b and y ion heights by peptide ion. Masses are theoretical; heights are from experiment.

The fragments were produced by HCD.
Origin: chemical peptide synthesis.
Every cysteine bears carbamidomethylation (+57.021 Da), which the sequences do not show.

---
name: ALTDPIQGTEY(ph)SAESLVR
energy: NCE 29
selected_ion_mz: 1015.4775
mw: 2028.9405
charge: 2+
mzs: [175.119, 185.128, 274.187, 286.176, 387.271, 401.203, 474.303, 498.256, 603.346, 611.340, 674.383, 710.311, 739.398, 761.415, 766.853, 796.420, 815.380, 872.893, 923.417, 1004.445, 1026.510, 1133.487, 1234.535, 1291.557, 1419.615, 1532.699, 1629.752, 1744.779]
intensities: [11, 18, 7, 5, 2, 14, 15, 14, 5, 18, 3, 12, 19, 14, 2, 5, 100, 13, 7, 15, 2, 10, 23, 91, 6, 9, 27, 3]
label: ["y1", "b2", "y2", "b3", "y3", "b4", "y4", "b5", "y5", "b6", "y6", "y12++", "b7", "y7", "y13++", "b8", "y14++", "y15++", "y16++", "y8", "b10", "y9", "y10", "y11", "y12", "y13", "y14", "y15"]

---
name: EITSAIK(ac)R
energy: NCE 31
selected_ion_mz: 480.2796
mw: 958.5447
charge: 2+
mzs: [175.119, 243.134, 265.176, 308.692, 344.182, 345.224, 359.216, 458.309, 529.346, 616.378, 717.425]
intensities: [13, 14, 3, 3, 2, 23, 5, 45, 49, 62, 100]
label: ["y1", "b2", "y4++", "y5++", "b3", "y2", "y6++", "y3", "y4", "y5", "y6"]

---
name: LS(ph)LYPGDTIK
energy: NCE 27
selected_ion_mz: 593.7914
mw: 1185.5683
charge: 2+
mzs: [147.113, 260.197, 281.090, 315.676, 361.245, 394.174, 397.208, 476.271, 533.293, 557.237, 630.346, 793.409, 906.493, 1073.491]
intensities: [4, 2, 7, 4, 4, 4, 4, 1, 3, 2, 100, 25, 9, 4]
label: ["y1", "y2", "b2", "y6++", "y3", "b3", "y7++", "y4", "y5", "b4", "y6", "y7", "y8", "y9"]

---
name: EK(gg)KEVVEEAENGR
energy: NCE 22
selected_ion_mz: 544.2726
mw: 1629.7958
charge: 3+
mzs: [273.635, 338.156, 346.183, 402.678, 414.235, 452.212, 475.226, 478.756, 543.277, 546.263, 578.796, 675.306, 700.339, 728.394, 804.348, 827.462, 903.417, 956.505]
intensities: [12, 7, 25, 25, 30, 17, 71, 29, 40, 100, 19, 85, 8, 29, 93, 26, 8, 8]
label: ["y5++", "y6++", "y3", "y7++", "b6++", "y8++", "y4", "b7++", "b8++", "y5", "b9++", "y6", "b11++", "b5", "y7", "b6", "y8", "b7"]

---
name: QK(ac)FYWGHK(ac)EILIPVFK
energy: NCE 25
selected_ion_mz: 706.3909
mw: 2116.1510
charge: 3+
mzs: [147.113, 197.128, 294.181, 299.171, 446.240, 490.302, 495.235, 580.288, 603.386, 633.384, 644.809, 661.895, 701.351, 716.471, 754.935, 757.893, 814.435, 829.555, 836.466, 910.001, 958.597, 995.053, 1128.703]
intensities: [4, 2, 13, 10, 4, 27, 2, 8, 8, 12, 4, 40, 8, 17, 52, 13, 9, 10, 52, 100, 12, 3, 9]
label: ["y1", "y3++", "y2", "b2", "b3", "y4", "b7++", "b8++", "y5", "y10++", "b9++", "y11++", "b10++", "y6", "y12++", "b11++", "b12++", "y7", "y13++", "y14++", "y8", "y15++", "y9"]

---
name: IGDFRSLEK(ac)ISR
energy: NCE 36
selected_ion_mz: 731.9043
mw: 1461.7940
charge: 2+
mzs: [171.113, 175.119, 262.151, 286.140, 375.235, 515.804, 545.341, 589.338, 646.852, 674.383, 787.467, 789.425, 874.499, 918.468, 1088.573, 1201.658, 1288.690]
intensities: [2, 11, 3, 4, 2, 2, 8, 100, 1, 6, 5, 2, 19, 7, 7, 2, 2]
label: ["b2", "y1", "y2", "b3", "y3", "y8++", "y4", "y9++", "y10++", "y5", "y6", "b7", "y7", "b8", "b9", "b10", "b11"]

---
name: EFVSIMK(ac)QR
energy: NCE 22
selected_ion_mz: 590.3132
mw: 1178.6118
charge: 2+
mzs: [175.119, 277.118, 302.665, 303.178, 359.207, 376.187, 402.723, 452.258, 463.219, 473.283, 525.792, 576.303, 604.324, 707.343, 717.408, 804.440, 877.449, 903.508, 1005.507]
intensities: [5, 43, 1, 15, 3, 19, 14, 22, 7, 31, 3, 6, 100, 3, 29, 97, 2, 33, 1]
label: ["y1", "b2", "y4++", "y2", "y5++", "b3", "y6++", "y7++", "b4", "y3", "y8++", "b5", "y4", "b6", "y5", "y6", "b7", "y7", "b8"]

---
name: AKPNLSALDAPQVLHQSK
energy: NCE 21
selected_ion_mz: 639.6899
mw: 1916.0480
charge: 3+
mzs: [200.139, 234.145, 356.211, 362.203, 455.753, 468.767, 491.272, 499.262, 504.285, 603.828, 612.346, 653.362, 653.859, 697.375, 753.917, 778.433, 810.939, 839.473, 842.462, 859.465, 910.499, 936.526, 981.536, 1007.563]
intensities: [29, 1, 2, 2, 2, 16, 2, 4, 13, 2, 4, 2, 3, 5, 2, 3, 2, 2, 2, 100, 7, 4, 6, 1]
label: ["b2", "y2", "y6++", "y3", "b9++", "y8++", "b10++", "y4", "y9++", "b12++", "y5", "b13++", "y12++", "y13++", "y14++", "b15++", "y15++", "y7", "b16++", "y16++", "b9", "y8", "b10", "y9"]

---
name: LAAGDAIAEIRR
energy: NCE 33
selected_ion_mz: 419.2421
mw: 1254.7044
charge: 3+
mzs: [175.119, 185.128, 222.656, 256.166, 287.177, 322.696, 331.220, 379.238, 414.756, 428.214, 444.304, 472.270, 499.251, 500.780, 536.299, 541.304, 571.817, 573.347, 644.384, 757.468, 828.505, 1000.553]
intensities: [25, 25, 4, 1, 1, 5, 1, 5, 60, 3, 8, 8, 2, 36, 100, 1, 78, 4, 17, 5, 2, 2]
label: ["y1", "b2", "y3++", "b3", "y4++", "y5++", "y2", "y6++", "y7++", "b5", "y3", "y8++", "b6", "y9++", "y10++", "b11++", "y11++", "y4", "y5", "y6", "y7", "y9"]

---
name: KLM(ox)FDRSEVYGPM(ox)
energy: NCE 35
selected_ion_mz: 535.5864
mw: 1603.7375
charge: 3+
mzs: [166.053, 195.114, 242.186, 263.106, 320.127, 389.222, 404.213, 447.729, 483.191, 512.250, 536.290, 561.784, 643.316, 651.317, 671.827, 720.353, 954.435, 1023.493, 1122.561]
intensities: [73, 1, 6, 100, 34, 1, 3, 3, 3, 61, 7, 55, 17, 3, 80, 4, 3, 6, 5]
label: ["y1", "b3++", "b2", "y2", "y3", "b3", "b6++", "b7++", "y4", "b8++", "b4", "b9++", "b10++", "b5", "b11++", "b12++", "y8", "b8", "b9"]

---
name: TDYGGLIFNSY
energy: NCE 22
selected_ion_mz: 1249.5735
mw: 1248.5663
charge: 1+
mzs: [383.156, 494.188, 530.225, 607.272, 643.309, 720.356, 756.393, 813.414, 867.425, 870.436, 981.468, 1033.499, 1068.500]
intensities: [3, 3, 9, 46, 23, 100, 5, 6, 49, 12, 31, 16, 38]
label: ["y3", "b5", "y4", "b6", "y5", "b7", "y6", "y7", "b8", "y8", "b9", "y9", "b10"]

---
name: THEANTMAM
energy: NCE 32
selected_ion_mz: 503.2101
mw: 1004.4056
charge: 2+
mzs: [150.058, 221.095, 239.114, 277.122, 327.646, 368.156, 439.194, 553.237, 638.264, 654.284, 767.306, 785.325, 856.362]
intensities: [100, 47, 22, 2, 11, 25, 14, 25, 2, 73, 14, 16, 8]
label: ["y1", "y2", "b2", "b5++", "b6++", "b3", "b4", "b5", "y6", "b6", "y7", "b7", "b8"]

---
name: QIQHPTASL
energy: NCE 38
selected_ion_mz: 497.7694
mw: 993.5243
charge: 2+
mzs: [110.071, 132.102, 219.134, 242.150, 290.171, 353.188, 370.208, 391.219, 488.271, 507.267, 625.330, 705.368, 776.405, 863.437, 866.473]
intensities: [60, 100, 97, 16, 5, 19, 15, 3, 34, 15, 5, 3, 5, 3, 2]
label: ["immonium H", "y1", "y2", "b2", "y3", "b6++", "b3", "y4", "y5", "b4", "y6", "b6", "b7", "b8", "y8"]

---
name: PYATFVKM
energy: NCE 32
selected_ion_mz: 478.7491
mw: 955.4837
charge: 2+
mzs: [150.058, 261.123, 278.153, 332.160, 377.222, 433.208, 524.290, 580.277, 625.338, 679.345, 696.375, 859.438]
intensities: [21, 78, 100, 53, 22, 26, 12, 33, 14, 14, 41, 46]
label: ["y1", "b2", "y2", "b3", "y3", "b4", "y4", "b5", "y5", "b6", "y6", "y7"]